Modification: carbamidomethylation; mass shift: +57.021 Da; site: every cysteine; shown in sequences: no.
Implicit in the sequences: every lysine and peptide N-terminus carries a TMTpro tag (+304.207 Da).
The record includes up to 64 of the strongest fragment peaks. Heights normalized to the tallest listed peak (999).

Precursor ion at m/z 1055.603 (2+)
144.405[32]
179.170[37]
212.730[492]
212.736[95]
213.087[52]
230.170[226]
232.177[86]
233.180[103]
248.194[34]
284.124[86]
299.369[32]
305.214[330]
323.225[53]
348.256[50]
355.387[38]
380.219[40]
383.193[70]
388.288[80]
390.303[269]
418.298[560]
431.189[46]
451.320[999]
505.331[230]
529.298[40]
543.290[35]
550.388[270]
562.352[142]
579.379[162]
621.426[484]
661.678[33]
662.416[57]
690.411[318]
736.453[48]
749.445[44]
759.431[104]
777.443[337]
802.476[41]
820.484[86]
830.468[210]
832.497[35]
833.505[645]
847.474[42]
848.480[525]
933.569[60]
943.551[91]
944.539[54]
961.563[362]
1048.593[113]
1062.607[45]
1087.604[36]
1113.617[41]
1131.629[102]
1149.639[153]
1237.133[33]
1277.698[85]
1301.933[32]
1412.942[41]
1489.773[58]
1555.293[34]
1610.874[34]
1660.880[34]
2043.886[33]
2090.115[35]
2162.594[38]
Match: LSGQSAISTQPDAVK, secure, 99%
Modified residues: only the fixed ones; Theoretical neutral mass: 2109.1927 Da; Bonds covered: 14 of 14; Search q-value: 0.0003; From protein: Microtubule-actin cross-linking factor 1 (Macf1, D3ZHV2); Residues: 2644-2658; Residues whose order the peaks leave open: none
Matched peaks: y1 = 451.320 | y5 = 833.505 | b1 = 418.298 | b6 = 848.480 | y3 = 621.426 | b7 = 961.563 | b5 = 777.443 | whole tag = 305.214 | b4 = 690.411 | y2 = 550.388 | a1 = 390.303 | b2 = 505.331 | b6-H2O = 830.468 | b9 = 1149.639 | b3 = 562.352 | b8 = 1048.593 | b5-H2O = 759.431 | b9-H2O = 1131.629 | b7-H2O = 943.551 | internal-PDA = 284.124 | a6 = 820.484 | b10 = 1277.698 | internal-PDAV = 383.193 | a7 = 933.569 | b12 = 1489.773 | a4 = 662.416 | b7-NH3 = 944.539 | internal-PD = 213.087 | y4 = 736.453 | y7 = 1062.607 | a5 = 749.445

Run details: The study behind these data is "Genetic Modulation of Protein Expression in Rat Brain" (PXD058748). Species: Rattus norvegicus. Conditions of this sample: material: whole brain. The proteins underwent trypsin digestion. Instrument used: Orbitrap Fusion. Fragmentation used: HCD.